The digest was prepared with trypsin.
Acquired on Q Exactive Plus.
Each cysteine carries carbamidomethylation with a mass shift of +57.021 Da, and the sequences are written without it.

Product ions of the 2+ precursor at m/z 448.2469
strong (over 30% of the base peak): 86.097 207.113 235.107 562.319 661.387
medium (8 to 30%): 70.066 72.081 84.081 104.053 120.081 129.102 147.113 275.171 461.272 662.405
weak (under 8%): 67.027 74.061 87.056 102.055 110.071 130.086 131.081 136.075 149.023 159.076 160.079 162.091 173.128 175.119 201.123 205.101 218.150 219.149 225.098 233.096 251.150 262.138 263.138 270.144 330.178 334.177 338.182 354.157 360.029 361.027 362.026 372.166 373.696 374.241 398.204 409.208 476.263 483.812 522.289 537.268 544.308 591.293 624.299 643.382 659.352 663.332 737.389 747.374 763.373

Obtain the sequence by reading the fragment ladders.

At charge 2+, a precursor m/z of 448.2469 gives a neutral mass of 894.479 Da.

With water plus a proton (19.018) as the starting point, the y ladder from the C-terminus reads:
y1 147.113: +128.095 = K
y2 218.150: +71.037 = A
y3 275.171: +57.021 = G
y4 374.241: +99.070 = V
y5 461.272: +87.031 = S
y6 562.319: +101.047 = T
y7 661.387: +99.068 = V
Remaining mass between the last y ion and MH+: 234.10 = tentatively A + Y, or F + S, or H + P, order unknown

In the b series, reading runs from the N-terminus and begins at a proton (1.007):
b2 235.107: +234.100 = tentatively A + Y, or F + S, or H + P, order unknown
b3 334.177: +99.070 = V

That gives <gap 234.100>VTSVGAK; these steps do not settle the rest.

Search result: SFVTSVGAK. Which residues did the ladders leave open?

234.100: SF, 234.100 by calculation
Peptide mass: 894.481 Da (calculated).

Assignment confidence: confident
Peaks accounted for: 207.113: a2; 661.387: y7; 562.319: y6; 235.107: b2; 120.081: imm. F; 72.081: imm. V; 129.102: y1-H2O; 147.113: y1; 275.171: y3; 84.081: imm. K-NH3; 461.272: y5; 130.086: y1-NH3; 201.123: y2-NH3; 374.241: y4; 643.382: y7-H2O; 218.150: y2; 334.177: b3; 74.061: imm. T; 544.308: y6-H2O